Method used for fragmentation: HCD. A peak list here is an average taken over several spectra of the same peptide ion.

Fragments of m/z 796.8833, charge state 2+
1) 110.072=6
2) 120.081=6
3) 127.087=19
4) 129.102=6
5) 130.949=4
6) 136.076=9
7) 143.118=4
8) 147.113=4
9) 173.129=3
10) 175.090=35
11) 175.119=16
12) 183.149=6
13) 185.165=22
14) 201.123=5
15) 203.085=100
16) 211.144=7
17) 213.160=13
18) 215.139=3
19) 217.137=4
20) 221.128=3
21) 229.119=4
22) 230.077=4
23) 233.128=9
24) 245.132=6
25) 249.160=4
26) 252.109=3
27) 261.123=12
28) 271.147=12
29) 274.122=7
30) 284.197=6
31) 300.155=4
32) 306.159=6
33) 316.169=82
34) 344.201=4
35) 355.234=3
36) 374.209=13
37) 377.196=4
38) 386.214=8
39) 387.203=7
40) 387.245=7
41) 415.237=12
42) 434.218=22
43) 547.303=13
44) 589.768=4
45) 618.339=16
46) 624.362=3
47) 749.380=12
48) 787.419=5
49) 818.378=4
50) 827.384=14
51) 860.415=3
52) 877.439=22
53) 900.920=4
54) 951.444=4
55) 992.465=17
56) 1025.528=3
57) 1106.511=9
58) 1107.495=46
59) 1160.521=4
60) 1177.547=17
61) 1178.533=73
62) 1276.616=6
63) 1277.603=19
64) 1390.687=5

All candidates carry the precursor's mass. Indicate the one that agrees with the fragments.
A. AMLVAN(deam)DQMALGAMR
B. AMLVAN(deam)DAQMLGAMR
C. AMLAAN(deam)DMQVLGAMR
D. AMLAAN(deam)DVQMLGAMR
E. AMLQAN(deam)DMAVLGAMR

Result: A, AMLVAN(deam)DQMALGAMR. Per candidate, the matched b and y ions number 17 for A, 15 for B, 10 for C, 10 for D and 9 for E.

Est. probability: 99%
Fragment matches:
b2	203.085
b3	316.169
y11	1178.533
y10	1107.495
a2	175.090
y4	434.218
int LV-CO	185.165
y8	877.439
y12	1277.603
y9	992.465
y6	618.339
y1	175.119
int LV	213.160
y5	547.303
b4	415.237
y7	749.380
a4	387.245
y2	306.159
int LVA	284.197
int ML	245.132
y13	1390.687
y11-H2O	1160.521
y11^2	589.768
int MLV	344.201
int ML-CO	217.137
y3	377.196
y8-NH3	860.415